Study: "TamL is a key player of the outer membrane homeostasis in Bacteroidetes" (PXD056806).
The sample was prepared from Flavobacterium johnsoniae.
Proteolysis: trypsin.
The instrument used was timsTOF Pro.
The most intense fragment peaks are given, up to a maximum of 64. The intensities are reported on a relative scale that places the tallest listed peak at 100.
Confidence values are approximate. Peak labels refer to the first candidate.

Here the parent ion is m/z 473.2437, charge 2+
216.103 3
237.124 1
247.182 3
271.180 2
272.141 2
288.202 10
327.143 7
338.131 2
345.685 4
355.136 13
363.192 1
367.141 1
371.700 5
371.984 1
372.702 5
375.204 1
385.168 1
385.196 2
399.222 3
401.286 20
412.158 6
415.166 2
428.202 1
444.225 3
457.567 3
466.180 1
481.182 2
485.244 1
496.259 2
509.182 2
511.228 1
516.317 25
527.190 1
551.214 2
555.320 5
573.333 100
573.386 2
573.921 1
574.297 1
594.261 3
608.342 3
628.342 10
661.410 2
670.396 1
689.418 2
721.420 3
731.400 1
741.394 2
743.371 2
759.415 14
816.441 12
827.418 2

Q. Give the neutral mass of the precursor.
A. In daltons, 944.473, from (m/z − 1.00728) × 2.

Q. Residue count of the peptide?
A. 8 residues.

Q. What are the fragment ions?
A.
- 288.202: y2
- 401.286: y3
- 516.317: y4
- 573.333: y5
- 759.415: y6
- 816.441: y7
- 271.180: y2-NH3
- 555.320: y5-H2O
- 741.394: y6-H2O
- 371.700: y6-NH3^2+
- 355.136: b3-H2O
- 412.158: b4-H2O
- 527.190: b5-H2O
- 399.222: GDIL internal

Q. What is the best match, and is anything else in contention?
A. EGWGDILR
Certainty: confident

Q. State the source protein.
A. Fused isobutyryl-CoA mutase (icmF, A0A1J7CIH4), residues 569 to 576.